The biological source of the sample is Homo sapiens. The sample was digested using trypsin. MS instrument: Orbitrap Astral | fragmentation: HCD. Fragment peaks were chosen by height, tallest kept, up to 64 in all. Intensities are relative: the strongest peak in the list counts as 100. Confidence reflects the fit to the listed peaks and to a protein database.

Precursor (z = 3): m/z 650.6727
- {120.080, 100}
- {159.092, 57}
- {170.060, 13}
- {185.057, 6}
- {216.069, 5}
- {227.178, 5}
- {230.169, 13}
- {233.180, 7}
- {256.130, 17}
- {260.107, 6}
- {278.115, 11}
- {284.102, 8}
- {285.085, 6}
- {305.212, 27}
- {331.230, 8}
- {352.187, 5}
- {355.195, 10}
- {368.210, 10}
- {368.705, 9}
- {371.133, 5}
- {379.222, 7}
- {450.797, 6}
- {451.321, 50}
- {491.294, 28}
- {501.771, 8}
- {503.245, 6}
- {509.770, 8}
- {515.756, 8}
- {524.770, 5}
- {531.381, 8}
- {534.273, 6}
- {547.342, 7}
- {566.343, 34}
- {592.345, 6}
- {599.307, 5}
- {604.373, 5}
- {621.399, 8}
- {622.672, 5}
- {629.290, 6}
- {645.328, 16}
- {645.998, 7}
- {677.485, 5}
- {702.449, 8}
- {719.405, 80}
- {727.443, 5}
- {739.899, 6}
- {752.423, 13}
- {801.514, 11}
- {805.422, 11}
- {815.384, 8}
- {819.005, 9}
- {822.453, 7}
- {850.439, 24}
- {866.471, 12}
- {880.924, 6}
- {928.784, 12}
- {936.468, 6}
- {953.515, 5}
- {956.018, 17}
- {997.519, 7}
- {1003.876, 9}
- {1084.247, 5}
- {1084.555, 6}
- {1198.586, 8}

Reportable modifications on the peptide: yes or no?
Yes (a TMTpro tag on the N-terminus and a TMTpro tag on K10).

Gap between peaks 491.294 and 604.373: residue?
A residue mass of 113.084, that of leucine or isoleucine (L/I), matches the observed gap of 113.079.

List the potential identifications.
* [TMTpro]-WLDMFSNWDK[TMTpro] (very strong, 99%)

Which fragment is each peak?
451.321 y1, 566.343 y2, 752.423 y3, 866.471 y4, 953.515 y5, 491.294 b1, 604.373 b2, 719.405 b3, 850.439 b4, 997.519 b5, 1084.555 b6, 1198.586 b7, 368.210 y3-NH3²⁺, 936.468 y5-NH3, 822.453 a4, 120.080 immonium F, 159.092 immonium W, 305.212 intact tag

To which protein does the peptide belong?
TBC1 domain family member 10B (TBC1D10B, Q4KMP7), residues 335 to 344.